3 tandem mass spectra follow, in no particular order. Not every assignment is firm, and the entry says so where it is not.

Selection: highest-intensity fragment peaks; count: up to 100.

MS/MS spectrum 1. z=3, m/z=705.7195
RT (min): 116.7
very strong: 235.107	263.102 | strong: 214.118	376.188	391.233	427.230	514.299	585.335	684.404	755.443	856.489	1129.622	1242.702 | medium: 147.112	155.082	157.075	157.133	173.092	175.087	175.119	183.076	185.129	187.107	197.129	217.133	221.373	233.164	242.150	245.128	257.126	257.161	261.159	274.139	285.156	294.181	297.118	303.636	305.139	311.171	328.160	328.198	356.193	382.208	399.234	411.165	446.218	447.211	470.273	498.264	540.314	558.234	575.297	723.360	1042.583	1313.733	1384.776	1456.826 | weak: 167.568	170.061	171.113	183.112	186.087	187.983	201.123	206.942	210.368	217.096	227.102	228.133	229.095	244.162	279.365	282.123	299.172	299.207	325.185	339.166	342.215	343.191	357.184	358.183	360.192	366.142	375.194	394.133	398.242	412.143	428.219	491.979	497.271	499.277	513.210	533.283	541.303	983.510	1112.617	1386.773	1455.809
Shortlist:
#1 DFLAGGVAAAISK(cm)TAVAPIER, 75%
Assignments: 155.082 = int(TA-H2O) | 157.133 = int(LA-CO) | 171.113 = int(VA) | 173.092 = int(TA) | 175.119 = y1 | 183.112 = int(IS-H2O) | 185.129 = int(LA) | 186.087 = int(AGG) | 201.123 = int(IS) | 214.118 = int(GGV) | 228.133 = int(GVA) | 233.164 = int(FL-CO) | 235.107 = a2 | 242.150 = int(LAG) | 261.159 = int(FL) | 263.102 = b2 | 274.139 = int(SK(cm)) | 285.156 = int(AGGV) | 299.172 = int(LAGG) | 376.188 = b3 | 399.234 = y3-H2O | 497.271 = y4-NH3 | 514.299 = y4 | 585.335 = y5 | 684.404 = y6 | 755.443 = y7 | 856.489 = y8 | 1042.583 = y9 | 1129.622 = y10 | 1242.702 = y11 | 1313.733 = y12 | 1384.776 = y13 | 1455.809 = y14

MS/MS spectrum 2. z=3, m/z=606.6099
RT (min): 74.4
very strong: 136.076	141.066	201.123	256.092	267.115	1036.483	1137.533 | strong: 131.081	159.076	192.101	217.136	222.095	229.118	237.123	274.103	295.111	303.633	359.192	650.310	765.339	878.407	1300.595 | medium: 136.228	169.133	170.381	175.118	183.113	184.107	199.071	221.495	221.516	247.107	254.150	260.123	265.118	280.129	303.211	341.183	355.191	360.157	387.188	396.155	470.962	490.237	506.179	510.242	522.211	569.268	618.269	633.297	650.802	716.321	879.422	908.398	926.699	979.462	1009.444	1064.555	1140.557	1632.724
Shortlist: no confident match

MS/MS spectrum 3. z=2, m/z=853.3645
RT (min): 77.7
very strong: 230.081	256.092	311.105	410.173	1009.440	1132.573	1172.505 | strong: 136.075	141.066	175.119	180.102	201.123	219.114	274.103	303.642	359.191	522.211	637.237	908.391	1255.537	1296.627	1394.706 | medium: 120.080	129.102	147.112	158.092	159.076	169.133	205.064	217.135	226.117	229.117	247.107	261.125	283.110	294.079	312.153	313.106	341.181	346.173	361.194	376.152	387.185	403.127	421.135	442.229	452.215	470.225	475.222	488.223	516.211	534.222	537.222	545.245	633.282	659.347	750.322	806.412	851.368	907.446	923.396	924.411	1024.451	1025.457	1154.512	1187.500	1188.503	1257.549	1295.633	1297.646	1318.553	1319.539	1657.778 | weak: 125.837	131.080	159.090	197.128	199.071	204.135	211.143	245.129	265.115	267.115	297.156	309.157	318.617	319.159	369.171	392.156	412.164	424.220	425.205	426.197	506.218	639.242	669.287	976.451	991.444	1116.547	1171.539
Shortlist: no confident match

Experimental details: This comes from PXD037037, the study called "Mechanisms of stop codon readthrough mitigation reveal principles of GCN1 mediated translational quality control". Species in the dataset: Caenorhabditis elegans and Homo sapiens. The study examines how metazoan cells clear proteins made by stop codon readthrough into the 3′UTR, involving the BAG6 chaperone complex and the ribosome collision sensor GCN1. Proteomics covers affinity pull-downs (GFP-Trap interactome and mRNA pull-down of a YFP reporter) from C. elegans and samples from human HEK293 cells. Proteins were subjected to digestion with trypsin. Which instrument and fragmentation? Q Exactive HF and HCD.